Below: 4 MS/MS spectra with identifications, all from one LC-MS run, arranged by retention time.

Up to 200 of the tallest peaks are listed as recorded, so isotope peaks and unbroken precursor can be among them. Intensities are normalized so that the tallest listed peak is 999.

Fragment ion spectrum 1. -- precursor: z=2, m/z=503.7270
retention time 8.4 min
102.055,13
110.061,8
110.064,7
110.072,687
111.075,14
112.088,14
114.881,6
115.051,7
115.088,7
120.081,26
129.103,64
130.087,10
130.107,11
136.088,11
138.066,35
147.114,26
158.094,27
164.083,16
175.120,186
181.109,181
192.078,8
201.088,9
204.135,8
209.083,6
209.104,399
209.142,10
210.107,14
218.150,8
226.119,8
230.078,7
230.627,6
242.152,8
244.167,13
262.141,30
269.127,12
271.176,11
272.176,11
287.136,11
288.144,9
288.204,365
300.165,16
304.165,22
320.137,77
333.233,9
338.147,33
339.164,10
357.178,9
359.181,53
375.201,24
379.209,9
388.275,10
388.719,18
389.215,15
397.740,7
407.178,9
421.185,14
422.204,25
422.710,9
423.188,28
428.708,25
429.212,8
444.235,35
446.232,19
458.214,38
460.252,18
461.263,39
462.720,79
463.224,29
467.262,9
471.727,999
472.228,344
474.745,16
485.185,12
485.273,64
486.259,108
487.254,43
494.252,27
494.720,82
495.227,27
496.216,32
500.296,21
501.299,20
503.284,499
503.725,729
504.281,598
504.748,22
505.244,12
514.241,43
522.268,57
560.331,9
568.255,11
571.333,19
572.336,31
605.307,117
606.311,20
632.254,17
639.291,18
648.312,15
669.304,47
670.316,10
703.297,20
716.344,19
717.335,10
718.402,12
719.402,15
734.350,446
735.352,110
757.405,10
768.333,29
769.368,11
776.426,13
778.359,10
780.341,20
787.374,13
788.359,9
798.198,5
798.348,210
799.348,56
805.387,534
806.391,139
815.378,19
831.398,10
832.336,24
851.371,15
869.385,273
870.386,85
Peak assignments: 102.055 = Imm-E | 110.072 = Imm-H | 111.075 = Imm-H 13C | 112.088 = Imm-R-NH3 | 120.081 = Imm-F | 158.094 = y1-NH3 | 175.120 = y1 | 181.109 = a2 | 209.104 = b2 | 210.107 = b2 13C | 287.136 = y2-NH3 | 304.165 = y2 | 320.137 = b3-H2O | 338.147 = b3 | 375.201 = y3 | 421.185 = b4-CH4SO | 471.727 = p-CH4SO++ | 472.228 = p-CH4SO++ 13C | 485.185 = b4 | 494.720 = p-H2O++ | 495.227 = p-H2O++ 13C | 503.725 = p++ | 522.268 = y4 | 568.255 = b5-CH4SO | 605.307 = y5-CH4SO | 606.311 = y5-CH4SO 13C | 632.254 = b5 | 639.291 = b6-CH4SO | 669.304 = y5 | 703.297 = b6 | 734.350 = y6-CH4SO | 735.352 = y6-CH4SO 13C | 768.333 = b7-CH4SO | 780.341 = y6-H2O | 798.348 = y6 | 799.348 = y6 13C | 805.387 = y7-CH4SO | 806.391 = y7-CH4SO 13C | 832.336 = b7 | 851.371 = y7-H2O | 869.385 = y7 | 870.386 = y7 13C
Peptide matches:
#1 HAEM(+15.99)FAER: almost certain, 99%
Chemical formula: C42H63N13O14S
Calculated monoisotopic mass: 1005.4338 Da
Precursor error: +5.6 ppm
Observed mass: 1005.439 Da
Order not shown by the fragments: none

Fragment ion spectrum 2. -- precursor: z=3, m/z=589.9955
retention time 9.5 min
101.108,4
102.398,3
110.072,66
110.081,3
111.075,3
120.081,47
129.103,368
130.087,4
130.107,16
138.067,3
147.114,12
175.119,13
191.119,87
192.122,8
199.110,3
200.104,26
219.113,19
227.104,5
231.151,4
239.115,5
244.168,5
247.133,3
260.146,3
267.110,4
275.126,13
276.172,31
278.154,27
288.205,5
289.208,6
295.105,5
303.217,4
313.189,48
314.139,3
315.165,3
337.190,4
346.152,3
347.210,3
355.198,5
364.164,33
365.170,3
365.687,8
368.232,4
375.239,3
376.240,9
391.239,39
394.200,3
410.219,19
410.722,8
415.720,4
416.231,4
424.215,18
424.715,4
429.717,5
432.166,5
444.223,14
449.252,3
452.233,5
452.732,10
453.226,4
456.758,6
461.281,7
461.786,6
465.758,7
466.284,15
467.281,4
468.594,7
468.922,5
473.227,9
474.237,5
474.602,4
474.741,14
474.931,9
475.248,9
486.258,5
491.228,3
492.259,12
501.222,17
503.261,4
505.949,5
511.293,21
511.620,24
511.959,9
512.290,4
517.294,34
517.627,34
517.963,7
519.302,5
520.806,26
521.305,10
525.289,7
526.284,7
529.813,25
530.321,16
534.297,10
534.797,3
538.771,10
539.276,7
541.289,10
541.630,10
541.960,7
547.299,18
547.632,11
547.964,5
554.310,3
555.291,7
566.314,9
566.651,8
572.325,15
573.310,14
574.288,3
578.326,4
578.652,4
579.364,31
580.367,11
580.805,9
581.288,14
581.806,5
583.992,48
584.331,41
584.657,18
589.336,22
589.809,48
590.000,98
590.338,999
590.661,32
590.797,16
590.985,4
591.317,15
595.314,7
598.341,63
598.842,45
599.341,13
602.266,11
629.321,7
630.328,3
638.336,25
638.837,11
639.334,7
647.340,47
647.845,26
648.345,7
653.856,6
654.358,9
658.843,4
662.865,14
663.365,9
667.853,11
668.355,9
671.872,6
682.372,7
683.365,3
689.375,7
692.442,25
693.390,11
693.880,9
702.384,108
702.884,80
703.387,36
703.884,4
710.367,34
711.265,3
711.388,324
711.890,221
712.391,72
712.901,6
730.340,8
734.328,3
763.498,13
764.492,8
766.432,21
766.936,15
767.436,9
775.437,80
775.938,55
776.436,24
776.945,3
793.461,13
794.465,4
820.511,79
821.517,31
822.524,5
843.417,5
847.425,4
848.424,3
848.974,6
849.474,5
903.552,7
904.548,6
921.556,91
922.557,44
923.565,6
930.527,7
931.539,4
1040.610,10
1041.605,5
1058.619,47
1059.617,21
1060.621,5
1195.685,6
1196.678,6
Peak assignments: 101.108 = Imm-K | 110.072 = Imm-H | 111.075 = Imm-H 13C | 120.081 = Imm-F | 129.103 = y1-H2O | 130.087 = y1-NH3 | 130.107 = y1-H2O 13C | 147.114 = y1 | 191.119 = a2 | 192.122 = a2 13C | 199.110 = internal-PE-CO | 219.113 = b2 | 227.104 = internal-PE | 239.115 = internal-HT | 247.133 = internal-HH-CO | 267.110 = internal-EH | 275.126 = internal-HH | 276.172 = internal-FK | 278.154 = b5-H2O++ | 303.217 = y2 | 337.190 = internal-KPE-H2O | 346.152 = internal-PEH-H2O | 347.210 = b3 | 355.198 = internal-KPE | 364.164 = internal-PEH | 365.170 = internal-PEH 13C | 424.215 = b7++ | 424.715 = b7++ 13C | 449.252 = y3-NH3 | 461.281 = y8++ | 461.786 = y8++ 13C | 466.284 = y3 | 474.741 = b8++ | 475.248 = b8++ 13C | 492.259 = internal-KPEH | 501.222 = internal-PEHH | 503.261 = b9++ | 517.294 = y13+++ | 517.627 = y13+++ 13C | 517.963 = y13+++ 13C2 | 520.806 = y9-H2O++ | 521.305 = y9-H2O++ 13C | 529.813 = y9++ | 538.771 = b10++ | 539.276 = b10++ 13C | 555.291 = b5-H2O | 573.310 = b5 | 579.364 = y4 | 580.367 = y4 13C | 583.992 = p-H2O+++ | 584.331 = p-H2O+++ 13C | 590.000 = p+++ | 595.314 = b11++ | 598.341 = y10++ | 598.842 = y10++ 13C | 599.341 = y10++ 13C2 | 653.856 = y11-H2O++ | 654.358 = y11-NH3++ | 662.865 = y11++ | 663.365 = y11++ 13C | 682.372 = a6 | 692.442 = y5 | 702.384 = y12-H2O++ | 702.884 = y12-H2O++ 13C | 703.387 = y12-H2O++ 13C2 | 703.884 = y12-H2O++ 13C3 | 710.367 = b6 | 711.388 = y12++ | 711.890 = y12++ 13C | 712.391 = y12++ 13C2 | 763.498 = y6 | 766.432 = y13-H2O++ | 766.936 = y13-H2O++ 13C | 767.436 = y13-H2O++ 13C2 | 775.437 = y13++ | 775.938 = y13++ 13C | 776.436 = y13++ 13C2 | 820.511 = y7 | 821.517 = y7 13C | 822.524 = y7 13C2 | 847.425 = b7 | 848.424 = b7 13C | 848.974 = y14++ | 849.474 = y14++ 13C | 903.552 = y8-H2O | 904.548 = y8-H2O 13C | 921.556 = y8 | 922.557 = y8 13C | 923.565 = y8 13C2 | 1040.610 = y9-H2O | 1041.605 = y9-H2O 13C | 1058.619 = y9 | 1059.617 = y9 13C | 1060.621 = y9 13C2 | 1195.685 = y10 | 1196.678 = y10 13C
Peptide matches:
#1 AFKPEHHTGAIIYRK: almost certain, 99%
Chemical formula: C82H126N24O20
Calculated monoisotopic mass: 1766.9580 Da
Precursor error: +3.8 ppm
Observed mass: 1766.965 Da
Order not shown by the fragments: none

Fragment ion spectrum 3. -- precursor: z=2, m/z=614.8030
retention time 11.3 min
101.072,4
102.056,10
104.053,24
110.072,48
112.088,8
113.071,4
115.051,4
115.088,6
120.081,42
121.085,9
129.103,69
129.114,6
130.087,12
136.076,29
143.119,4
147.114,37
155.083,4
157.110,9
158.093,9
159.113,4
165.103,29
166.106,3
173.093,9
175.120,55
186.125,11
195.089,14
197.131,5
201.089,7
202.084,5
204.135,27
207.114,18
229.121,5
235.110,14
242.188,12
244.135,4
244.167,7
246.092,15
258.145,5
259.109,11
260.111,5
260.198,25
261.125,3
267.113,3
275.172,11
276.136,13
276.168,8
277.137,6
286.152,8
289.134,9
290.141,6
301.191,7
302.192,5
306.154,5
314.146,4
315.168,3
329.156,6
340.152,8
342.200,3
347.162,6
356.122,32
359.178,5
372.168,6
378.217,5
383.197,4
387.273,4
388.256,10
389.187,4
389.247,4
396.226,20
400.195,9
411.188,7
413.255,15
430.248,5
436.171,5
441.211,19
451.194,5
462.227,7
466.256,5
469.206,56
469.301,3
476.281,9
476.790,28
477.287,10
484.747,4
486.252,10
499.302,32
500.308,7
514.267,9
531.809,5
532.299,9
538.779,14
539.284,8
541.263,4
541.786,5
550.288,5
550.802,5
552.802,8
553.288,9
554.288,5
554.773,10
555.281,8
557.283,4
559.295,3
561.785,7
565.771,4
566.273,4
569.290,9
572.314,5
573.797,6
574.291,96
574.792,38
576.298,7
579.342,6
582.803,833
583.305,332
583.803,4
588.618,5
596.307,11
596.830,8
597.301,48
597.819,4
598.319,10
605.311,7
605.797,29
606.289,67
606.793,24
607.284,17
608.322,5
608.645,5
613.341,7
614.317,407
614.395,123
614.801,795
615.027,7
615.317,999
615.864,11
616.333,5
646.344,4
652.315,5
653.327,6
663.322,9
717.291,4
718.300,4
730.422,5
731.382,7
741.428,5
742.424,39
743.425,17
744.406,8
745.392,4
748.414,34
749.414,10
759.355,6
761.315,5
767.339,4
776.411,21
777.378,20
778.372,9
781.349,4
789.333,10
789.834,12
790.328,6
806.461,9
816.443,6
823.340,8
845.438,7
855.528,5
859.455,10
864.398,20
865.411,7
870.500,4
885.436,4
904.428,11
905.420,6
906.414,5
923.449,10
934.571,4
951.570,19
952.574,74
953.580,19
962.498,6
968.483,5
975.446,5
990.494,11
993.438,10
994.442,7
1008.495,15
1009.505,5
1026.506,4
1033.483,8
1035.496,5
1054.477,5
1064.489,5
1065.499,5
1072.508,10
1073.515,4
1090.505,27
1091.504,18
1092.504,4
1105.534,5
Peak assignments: 101.072 = Imm-Q | 104.053 = Imm-M | 112.088 = Imm-R-NH3 | 129.114 = a1 | 136.076 = Imm-Y | 157.110 = y1-H2O | 158.093 = y1-NH3 | 175.120 = y1 | 289.134 = y2-NH3 | 436.171 = y3-NH3 | 462.227 = b7++ | 566.273 = y4 | 576.298 = b4 | 582.803 = p-CH4SO++ | 583.305 = p-CH4SO++ 13C | 583.803 = p-CH4SO++ 13C2 | 605.797 = p-H2O++ | 606.289 = p-NH3++ | 606.793 = p-NH3++ 13C | 614.801 = p++ | 653.327 = y5 | 663.322 = b5 | 748.414 = a6 | 749.414 = a6 13C | 776.411 = b6 | 845.438 = y7-CH4SO | 859.455 = b7-CH4SO | 923.449 = b7 | 990.494 = b8-CH4SO | 1008.495 = y8-CH4SO | 1009.505 = y8-CH4SO 13C | 1054.477 = b8 | 1072.508 = y8 | 1073.515 = y8 13C
Peptide matches:
#1 RYQQSIM(+15.99)MR: highly likely, 90%
Chemical formula: C50H85N17O15S2
Calculated monoisotopic mass: 1227.5852 Da
Precursor error: +5.0 ppm
Observed mass: 1227.591 Da
Order not shown by the fragments: Y2-Q4

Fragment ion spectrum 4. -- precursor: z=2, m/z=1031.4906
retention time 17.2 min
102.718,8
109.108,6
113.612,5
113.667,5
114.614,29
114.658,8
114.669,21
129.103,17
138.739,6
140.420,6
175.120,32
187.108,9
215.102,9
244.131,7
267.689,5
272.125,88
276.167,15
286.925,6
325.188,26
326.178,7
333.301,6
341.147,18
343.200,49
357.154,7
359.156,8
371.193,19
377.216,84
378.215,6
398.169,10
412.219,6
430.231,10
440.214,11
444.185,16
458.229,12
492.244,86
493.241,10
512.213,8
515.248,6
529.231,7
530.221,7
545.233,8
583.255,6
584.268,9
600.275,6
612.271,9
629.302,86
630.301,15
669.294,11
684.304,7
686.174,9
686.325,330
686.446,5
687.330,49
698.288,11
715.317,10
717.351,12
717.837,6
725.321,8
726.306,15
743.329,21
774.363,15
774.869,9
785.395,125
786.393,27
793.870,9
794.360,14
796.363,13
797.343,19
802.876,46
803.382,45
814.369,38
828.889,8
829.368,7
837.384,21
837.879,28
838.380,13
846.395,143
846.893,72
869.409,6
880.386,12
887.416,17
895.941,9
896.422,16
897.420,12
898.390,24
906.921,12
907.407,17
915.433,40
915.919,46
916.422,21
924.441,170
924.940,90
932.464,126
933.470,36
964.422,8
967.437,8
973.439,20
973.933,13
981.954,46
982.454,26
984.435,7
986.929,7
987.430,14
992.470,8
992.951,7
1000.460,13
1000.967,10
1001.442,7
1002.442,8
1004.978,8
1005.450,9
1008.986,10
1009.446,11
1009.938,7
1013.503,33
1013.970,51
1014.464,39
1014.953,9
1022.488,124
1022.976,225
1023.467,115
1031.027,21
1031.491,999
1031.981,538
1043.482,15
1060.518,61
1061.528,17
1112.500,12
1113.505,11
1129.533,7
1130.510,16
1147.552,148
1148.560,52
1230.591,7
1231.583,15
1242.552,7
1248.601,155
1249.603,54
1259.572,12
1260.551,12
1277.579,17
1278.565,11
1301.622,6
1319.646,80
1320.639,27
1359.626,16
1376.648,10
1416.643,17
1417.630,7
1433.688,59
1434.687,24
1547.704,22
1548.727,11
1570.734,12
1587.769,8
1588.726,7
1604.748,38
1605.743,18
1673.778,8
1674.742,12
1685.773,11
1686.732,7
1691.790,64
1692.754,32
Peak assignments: 175.120 = y1 | 187.108 = a2 | 215.102 = b2 | 244.131 = a3 | 272.125 = b3 | 276.167 = y2 | 343.200 = a4 | 357.154 = internal-GNNA | 359.156 = internal-DGVS | 371.193 = b4 | 377.216 = y3 | 430.231 = a5 | 440.214 = b5-H2O | 458.229 = b5 | 492.244 = y4 | 515.248 = b6 | 612.271 = b7-NH3 | 629.302 = y5 | 630.301 = y5 13C | 669.294 = y6-NH3 | 686.325 = y6 | 687.330 = y6 13C | 717.351 = y13++ | 725.321 = b8-H2O | 726.306 = b8-NH3 | 743.329 = b8 | 774.363 = y14++ | 774.869 = y14++ 13C | 785.395 = y7 | 786.393 = y7 13C | 793.870 = y15-H2O++ | 794.360 = y15-NH3++ | 796.363 = b9-H2O | 797.343 = b9-NH3 | 802.876 = y15++ | 803.382 = y15++ 13C | 814.369 = b9 | 837.384 = y16-H2O++ | 837.879 = y16-NH3++ | 838.380 = y16-NH3++ 13C | 846.395 = y16++ | 846.893 = y16++ 13C | 887.416 = y17-NH3++ | 898.390 = b10-NH3 | 915.433 = b10 | 915.919 = y18-NH3++ | 916.422 = y18-NH3++ 13C | 924.441 = y18++ | 924.940 = y18++ 13C | 932.464 = y8 | 933.470 = y8 13C | 973.439 = y19-NH3++ | 973.933 = y19-NH3++ 13C | 981.954 = y19++ | 982.454 = y19++ 13C | 984.435 = b11-H2O | 1002.442 = b11 | 1022.488 = p-H2O++ | 1022.976 = p-NH3++ | 1031.491 = p++ | 1060.518 = y9 | 1061.528 = y9 13C | 1112.500 = b12-H2O | 1113.505 = b12-H2O 13C | 1129.533 = y10-H2O | 1130.510 = b12 | 1147.552 = y10 | 1148.560 = y10 13C | 1230.591 = y11-H2O | 1231.583 = y11-NH3 | 1248.601 = y11 | 1249.603 = y11 13C | 1259.572 = b13-H2O | 1260.551 = b13-NH3 | 1277.579 = b13 | 1301.622 = y12-H2O | 1319.646 = y12 | 1320.639 = y12 13C | 1359.626 = b14-NH3 | 1376.648 = b14 | 1416.643 = b15-NH3 | 1433.688 = b15 | 1434.687 = b15 13C | 1570.734 = b16 | 1604.748 = y15 | 1605.743 = y15 13C | 1673.778 = y16-H2O | 1674.742 = y16-NH3 | 1685.773 = b17 | 1691.790 = y16
Peptide matches:
#1 VDGVSGNNATSQFVGHDTTR: almost certain, 99%
Chemical formula: C84H132N28O33
Calculated monoisotopic mass: 2060.9512 Da
Precursor error: +7.5 ppm
Observed mass: 2060.967 Da
Order not shown by the fragments: none

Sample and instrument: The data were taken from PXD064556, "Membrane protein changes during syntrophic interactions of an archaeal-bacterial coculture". Species in the dataset: Nitratidesulfovibrio vulgaris str. Hildenborough and Methanococcus maripaludis S2. Recorded for this sample: material: whole cells; medium: CCMA medium, anaerobic, 37 °C; time: stationary phase. The proteins were cleaved with trypsin. Precursors were fragmented using HCD; instrument: Orbitrap Exploris 480.